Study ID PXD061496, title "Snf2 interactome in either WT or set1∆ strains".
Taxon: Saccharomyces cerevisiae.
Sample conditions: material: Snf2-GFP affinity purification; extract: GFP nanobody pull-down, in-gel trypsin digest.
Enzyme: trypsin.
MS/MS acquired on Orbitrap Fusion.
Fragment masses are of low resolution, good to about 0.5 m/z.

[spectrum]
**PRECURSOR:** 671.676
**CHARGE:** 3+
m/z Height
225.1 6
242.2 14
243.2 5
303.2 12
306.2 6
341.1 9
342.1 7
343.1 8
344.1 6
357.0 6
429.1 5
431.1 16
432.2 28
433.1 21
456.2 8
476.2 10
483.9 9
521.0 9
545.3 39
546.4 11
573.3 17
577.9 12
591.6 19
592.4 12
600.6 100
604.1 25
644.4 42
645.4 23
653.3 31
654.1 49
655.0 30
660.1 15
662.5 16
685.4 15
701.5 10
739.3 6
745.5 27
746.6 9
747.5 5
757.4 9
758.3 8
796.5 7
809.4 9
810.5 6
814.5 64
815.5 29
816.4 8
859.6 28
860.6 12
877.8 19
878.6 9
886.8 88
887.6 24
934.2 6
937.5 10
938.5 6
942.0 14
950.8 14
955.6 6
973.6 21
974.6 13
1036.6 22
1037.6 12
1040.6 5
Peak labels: 303.2 = y3 +GVK; 432.2 = y4 +E; 545.3 = y5 +I; 644.4 = y6 +V; 745.5 = y7 +T; 859.6 = y8 +N; 973.6 = y9 +N; 600.6 = y11++ +PE; 886.8 = y15++; 950.8 = y16++ +Q; 242.2 = b2 +IQ; 814.5 = b6; 456.2 = b7++ +P; 1040.6 = b8 +E; 521.0 = b8++; 577.9 = b9++ +N; 685.4 = b11++ +NT; 934.2 = b16++; 225.1 = b2-NH3; 796.5 = b6-H2O; 591.6 = y15+++ or y11-H2O++; 546.4 = y5 13C; 645.4 = y6 13C; 746.6 = y7 13C; 815.5 = b6 13C; 860.6 = y8 13C; 974.6 = y9 13C
Peptide call: IQKEEE[Carbamidomethyl]PENNTVIEGVK
Est. probability: 25%
Lower-ranked matches: IQKEE[Carbamidomethyl]EPENNTVIEGVK 25%; IQKE[Carbamidomethyl]EEPENNTVIEGVK 20%; IQK[Carbamidomethyl]EEEPENNTVIEGVK 5%